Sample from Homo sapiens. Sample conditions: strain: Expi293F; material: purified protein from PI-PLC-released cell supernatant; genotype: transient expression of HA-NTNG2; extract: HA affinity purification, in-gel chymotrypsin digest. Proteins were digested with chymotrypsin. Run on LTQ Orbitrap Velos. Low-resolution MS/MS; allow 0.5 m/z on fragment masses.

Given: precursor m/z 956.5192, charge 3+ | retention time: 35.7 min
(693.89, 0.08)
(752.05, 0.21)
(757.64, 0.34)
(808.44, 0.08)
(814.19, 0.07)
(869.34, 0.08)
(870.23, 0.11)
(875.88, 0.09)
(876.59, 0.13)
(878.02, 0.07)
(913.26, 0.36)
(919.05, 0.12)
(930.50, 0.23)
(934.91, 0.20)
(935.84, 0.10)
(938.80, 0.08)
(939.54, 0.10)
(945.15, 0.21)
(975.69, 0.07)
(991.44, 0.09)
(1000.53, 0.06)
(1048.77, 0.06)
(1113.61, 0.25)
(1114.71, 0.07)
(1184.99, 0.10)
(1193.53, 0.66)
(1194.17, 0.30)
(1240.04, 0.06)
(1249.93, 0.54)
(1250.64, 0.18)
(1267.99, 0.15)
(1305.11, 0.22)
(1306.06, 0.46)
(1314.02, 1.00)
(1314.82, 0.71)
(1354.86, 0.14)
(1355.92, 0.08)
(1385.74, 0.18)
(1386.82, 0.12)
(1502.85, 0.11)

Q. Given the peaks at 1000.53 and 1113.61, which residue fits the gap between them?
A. Observed difference: 113.08. Matching residue: leucine or isoleucine (L/I). Residue mass: 113.08.

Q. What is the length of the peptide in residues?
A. Residues: 25.

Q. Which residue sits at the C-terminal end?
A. Leucine or isoleucine, i.e. L/I.

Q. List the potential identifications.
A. IQQLC[Carbamidomethyl]EDIIQLKPDVVITEKGISDL - high, 99%

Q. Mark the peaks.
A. 975.69 = y9+, 1385.74 = y13+, 757.64 = y14++, 814.19 = y15++, 878.02 = y16++, 934.91 = y17++, 991.44 = y18++, 1048.77 = y19++, 1193.53 = y21++, 1249.93 = y22++, 1314.02 = y23++, 919.05 = y24+++, 1000.53 = b8+, 1113.61 = b9+, 1354.86 = b11+, 1267.99 = b22++, 869.34 = b7-H2O+ or y16-H2O++, 1114.71 = b9+ 13C, 1355.92 = b11+ 13C, 1386.82 = y13+ 13C

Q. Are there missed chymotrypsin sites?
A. Yes: after L4 and L11 (2 in all).